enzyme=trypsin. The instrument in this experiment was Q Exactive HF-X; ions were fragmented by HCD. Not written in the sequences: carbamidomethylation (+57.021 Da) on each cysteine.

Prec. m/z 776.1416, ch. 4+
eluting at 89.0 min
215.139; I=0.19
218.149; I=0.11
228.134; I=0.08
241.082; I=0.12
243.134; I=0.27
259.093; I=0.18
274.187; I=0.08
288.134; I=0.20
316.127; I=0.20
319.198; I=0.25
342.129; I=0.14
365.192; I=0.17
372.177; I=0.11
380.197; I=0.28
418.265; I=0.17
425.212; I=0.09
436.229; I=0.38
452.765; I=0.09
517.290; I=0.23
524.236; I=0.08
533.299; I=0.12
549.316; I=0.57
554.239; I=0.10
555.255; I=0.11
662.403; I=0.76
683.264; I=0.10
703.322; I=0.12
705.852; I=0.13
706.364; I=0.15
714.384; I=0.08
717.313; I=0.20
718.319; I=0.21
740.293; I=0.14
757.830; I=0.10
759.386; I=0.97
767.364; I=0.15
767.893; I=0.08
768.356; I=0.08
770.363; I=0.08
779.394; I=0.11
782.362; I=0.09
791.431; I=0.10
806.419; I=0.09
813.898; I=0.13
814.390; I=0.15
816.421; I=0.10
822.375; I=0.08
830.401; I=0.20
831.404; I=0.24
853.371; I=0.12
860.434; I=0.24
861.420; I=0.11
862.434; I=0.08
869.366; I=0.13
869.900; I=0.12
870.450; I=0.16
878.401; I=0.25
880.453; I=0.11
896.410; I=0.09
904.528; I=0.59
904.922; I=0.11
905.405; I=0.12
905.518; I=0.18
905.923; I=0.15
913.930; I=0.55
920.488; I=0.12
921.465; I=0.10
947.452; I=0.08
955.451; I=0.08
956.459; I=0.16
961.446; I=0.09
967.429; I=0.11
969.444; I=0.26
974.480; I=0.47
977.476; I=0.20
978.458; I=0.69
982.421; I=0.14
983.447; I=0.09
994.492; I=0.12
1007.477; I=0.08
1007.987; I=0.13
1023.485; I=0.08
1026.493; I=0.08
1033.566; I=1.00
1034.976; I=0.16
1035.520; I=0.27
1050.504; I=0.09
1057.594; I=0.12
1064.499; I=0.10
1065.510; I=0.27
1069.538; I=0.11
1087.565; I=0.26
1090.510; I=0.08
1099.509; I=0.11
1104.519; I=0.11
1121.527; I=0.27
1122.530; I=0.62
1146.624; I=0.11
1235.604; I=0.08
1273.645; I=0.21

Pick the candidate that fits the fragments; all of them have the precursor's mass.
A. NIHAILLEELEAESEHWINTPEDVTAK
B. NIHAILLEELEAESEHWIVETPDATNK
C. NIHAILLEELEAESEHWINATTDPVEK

NIHAILLEELEAESEHWINTPEDVTAK (A). Matches among the b and y ions: 28 for A, 21 for B and 22 for C.

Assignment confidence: very strong, 99%
Annotation: 1033.566 (b9), 759.386 (y7), 662.403 (b6), 978.458 (y17(2+)), 904.528 (b8), 549.316 (b5), 913.930 (y16(2+)), 974.480 (y9), 436.229 (b4), 380.197 (y7(2+)), 243.134 (internal LE), 1087.565 (y10), 969.444 (y17-H2O(2+)), 319.198 (y3), 878.401 (y15(2+)), 860.434 (y8), 517.290 (b9(2+)), 1273.645 (y11), 215.139 (internal LE-CO), 259.093 (internal EE), 365.192 (b3), 418.265 (y4), 1034.976 (y18(2+)), 956.459 (y9-H2O), 342.129 (internal PED), 705.852 (y12(2+)), 813.898 (y14(2+)), 1007.987 (b17(2+)), 905.405 (y16-NH3(2+)), 533.299 (y5), 869.900 (y15-NH3(2+)), 241.082 (internal EE-H2O), 1069.538 (y10-H2O), 218.149 (y2), 904.922 (y16-H2O(2+)), 372.177 (internal LEE), 1099.509 (y19(2+)), 452.765 (b8(2+)), 770.363 (y13(2+)), 228.134 (b2), 1090.510 (y19-H2O(2+)), 1026.493 (y18-NH3(2+))